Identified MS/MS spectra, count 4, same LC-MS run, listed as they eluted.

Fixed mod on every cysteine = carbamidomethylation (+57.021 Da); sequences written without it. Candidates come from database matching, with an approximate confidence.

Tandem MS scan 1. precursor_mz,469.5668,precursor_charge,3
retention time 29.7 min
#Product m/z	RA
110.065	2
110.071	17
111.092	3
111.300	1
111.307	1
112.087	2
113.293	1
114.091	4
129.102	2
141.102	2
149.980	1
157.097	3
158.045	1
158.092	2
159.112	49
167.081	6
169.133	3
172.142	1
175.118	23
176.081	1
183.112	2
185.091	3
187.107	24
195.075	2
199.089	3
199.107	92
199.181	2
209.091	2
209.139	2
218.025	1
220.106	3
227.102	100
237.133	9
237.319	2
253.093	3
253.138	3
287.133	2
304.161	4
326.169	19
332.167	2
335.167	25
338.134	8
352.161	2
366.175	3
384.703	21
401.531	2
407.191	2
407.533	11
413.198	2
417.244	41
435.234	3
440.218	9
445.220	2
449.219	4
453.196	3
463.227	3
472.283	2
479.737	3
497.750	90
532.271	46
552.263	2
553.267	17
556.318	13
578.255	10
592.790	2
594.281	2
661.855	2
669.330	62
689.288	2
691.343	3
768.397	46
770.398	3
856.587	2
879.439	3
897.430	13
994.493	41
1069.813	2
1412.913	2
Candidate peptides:
- VSPEPEVHDIER | confident
PTMs: none; Formula: C60H95N17O22; Intensity explained: 88%; Precursor neutral mass: 1405.679 Da; Order taken from the database: V1-S2, P3-E4
Fragment assignments: imm. H at 110.071, imm. R-NH3 at 112.087, int. SP-CO at 157.097, y1-NH3 at 158.092, a2 at 159.112, int. SP-H2O at 167.081, y1 at 175.118, int. SP at 185.091, b2 at 187.107, int. PE-CO at 199.107, int. PE-H2O at 209.091, int. VH-CO at 209.139, int. PE at 227.102, int. VH at 237.133, int. HD at 253.093, y2-NH3 at 287.133, y2 at 304.161, int. PEV at 326.169, y5++ at 335.167, int. VHD at 352.161, int. EVH at 366.175, y6++ at 384.703, y10+++ at 407.533, b4 at 413.198, y3 at 417.244, y7-H2O++ at 440.218, y7++ at 449.219, int. PEPE at 453.196, int. PEVH at 463.227, y8++ at 497.750, y4 at 532.271, int. PEPEV at 552.263, y9-H2O++ at 553.267, int. PEVHD at 578.255, y5 at 669.330, int. PEVHDI at 691.343, y6 at 768.397, y8 at 994.493

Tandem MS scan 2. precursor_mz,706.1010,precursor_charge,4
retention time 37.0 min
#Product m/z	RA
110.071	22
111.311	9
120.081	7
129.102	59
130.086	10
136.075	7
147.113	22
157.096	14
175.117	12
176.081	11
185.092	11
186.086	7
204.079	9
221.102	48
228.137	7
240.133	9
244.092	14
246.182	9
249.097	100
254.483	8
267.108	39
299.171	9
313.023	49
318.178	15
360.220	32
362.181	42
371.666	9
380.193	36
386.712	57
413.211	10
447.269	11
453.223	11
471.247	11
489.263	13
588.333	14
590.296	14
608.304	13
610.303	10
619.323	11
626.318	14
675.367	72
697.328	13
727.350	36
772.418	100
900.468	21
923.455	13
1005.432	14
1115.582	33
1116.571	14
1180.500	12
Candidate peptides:
- EHLLDHITNNQDFKGSAGAPSVENVK at M+1 | probable
PTMs: none; Formula: C121H190N36O42; Intensity explained: 67%; Precursor neutral mass: 2820.375 Da (M+1 peak); Order taken from the database: E1-H2, L4-D5, H6-A17, G18-A19
Fragment assignments: imm. H at 110.071, imm. F at 120.081, y1-H2O at 129.102, y1-NH3 at 130.086, y1 at 147.113, int. PS-CO at 157.096, int. PS at 185.092, int. QD at 244.092, y2 at 246.182, b2-H2O at 249.097, b2 at 267.108, y3 at 360.220, b3-H2O at 362.181, b3 at 380.193, y7++ at 386.712, b8-H2O++ at 471.247, y4 at 489.263, y5 at 588.333, b5-H2O at 590.296, b5 at 608.304, y6 at 675.367, b6-H2O at 727.350, y7 at 772.418, y9 at 900.468

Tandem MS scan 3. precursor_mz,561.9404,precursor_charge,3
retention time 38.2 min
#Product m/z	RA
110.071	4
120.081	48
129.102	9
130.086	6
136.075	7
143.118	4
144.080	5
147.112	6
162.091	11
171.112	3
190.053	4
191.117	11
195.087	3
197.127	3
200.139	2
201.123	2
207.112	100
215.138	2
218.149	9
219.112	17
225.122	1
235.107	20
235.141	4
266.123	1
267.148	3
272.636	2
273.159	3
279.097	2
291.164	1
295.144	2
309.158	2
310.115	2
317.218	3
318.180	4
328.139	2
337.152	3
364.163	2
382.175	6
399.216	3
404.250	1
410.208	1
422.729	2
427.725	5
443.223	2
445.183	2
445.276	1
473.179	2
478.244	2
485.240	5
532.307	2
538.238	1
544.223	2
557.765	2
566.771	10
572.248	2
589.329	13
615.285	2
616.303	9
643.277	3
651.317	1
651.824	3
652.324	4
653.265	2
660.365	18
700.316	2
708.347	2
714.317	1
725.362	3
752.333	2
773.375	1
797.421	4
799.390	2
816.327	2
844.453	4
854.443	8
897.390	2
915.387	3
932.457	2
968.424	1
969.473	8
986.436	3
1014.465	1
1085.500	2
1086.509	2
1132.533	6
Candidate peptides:
- SFFAVYDGHAGSQVAK | confident
PTMs: none; Formula: C77H110N20O23; Intensity explained: 79%; Precursor neutral mass: 1682.799 Da; Order taken from the database: S1-F2
Fragment assignments: imm. H at 110.071, imm. F at 120.081, y1-H2O at 129.102, y1-NH3 at 130.086, imm. Y at 136.075, int. AV-CO at 143.118, y1 at 147.112, int. AV at 171.112, int. FA-CO at 191.117, int. GH at 195.087, y2-H2O at 200.139, y2-NH3 at 201.123, a2 at 207.112, y2 at 218.149, int. FA at 219.112, b2 at 235.107, int. GHA at 266.123, int. FF-CO at 267.148, int. YD at 279.097, int. FF at 295.144, int. DGH at 310.115, y3 at 317.218, int. FAV at 318.180, b3-H2O at 364.163, b3 at 382.175, y8++ at 399.216, y9++ at 427.725, y4 at 445.276, int. YDGH at 473.179, y10++ at 485.240, y5 at 532.307, y11-H2O++ at 557.765, y11++ at 566.771, y6 at 589.329, y12++ at 616.303, y13++ at 651.824, y13++ iso1 at 652.324, y7 at 660.365, y14++ at 725.362, y8 at 797.421, y9 at 854.443, y10 at 969.473, y11 at 1132.533

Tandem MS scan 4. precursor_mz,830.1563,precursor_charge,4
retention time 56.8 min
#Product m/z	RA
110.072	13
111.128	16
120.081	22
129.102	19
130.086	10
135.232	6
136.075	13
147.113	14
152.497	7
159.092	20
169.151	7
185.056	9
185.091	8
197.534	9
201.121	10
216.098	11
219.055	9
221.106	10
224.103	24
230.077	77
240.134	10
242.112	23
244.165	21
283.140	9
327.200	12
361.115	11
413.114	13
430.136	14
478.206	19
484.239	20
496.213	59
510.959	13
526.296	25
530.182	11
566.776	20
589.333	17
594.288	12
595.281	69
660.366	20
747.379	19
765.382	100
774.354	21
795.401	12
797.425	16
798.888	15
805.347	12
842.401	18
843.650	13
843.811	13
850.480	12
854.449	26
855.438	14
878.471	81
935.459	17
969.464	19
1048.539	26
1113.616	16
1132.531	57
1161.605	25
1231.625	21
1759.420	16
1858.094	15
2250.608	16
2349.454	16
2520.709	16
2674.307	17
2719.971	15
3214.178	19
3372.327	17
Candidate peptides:
- DAHTAVIGLPSGLESWSFFAVYDGHAGSQVAK | probable
PTMs: none; Formula: C151H221N39O46; Intensity explained: 57%; Precursor neutral mass: 3316.596 Da; Order taken from the database: D1-A5, I7-G8, P10-S15, F18-A20, G27-A31
Fragment assignments: imm. H at 110.072, imm. F at 120.081, y1-H2O at 129.102, y1-NH3 at 130.086, imm. Y at 136.075, y1 at 147.113, imm. W at 159.092, int. PS at 185.091, y2-NH3 at 201.121, int. SQ at 216.098, int. PSG-H2O at 224.103, int. PSG at 242.112, b5-H2O at 478.206, int. PSGLE at 484.239, b5 at 496.213, y11++ at 566.776, y6 at 589.333, b6 at 595.281, y7 at 660.366, b8-H2O at 747.379, b8 at 765.382, y8 at 797.425, y15++ at 798.888, y16++ at 842.401, a9 at 850.480, y9 at 854.449, b9 at 878.471, y17++ at 935.459, y10 at 969.464, y11 at 1132.531, y12 at 1231.625

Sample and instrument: The sample analysed here came from Homo sapiens. The peptide ions were fragmented by HCD.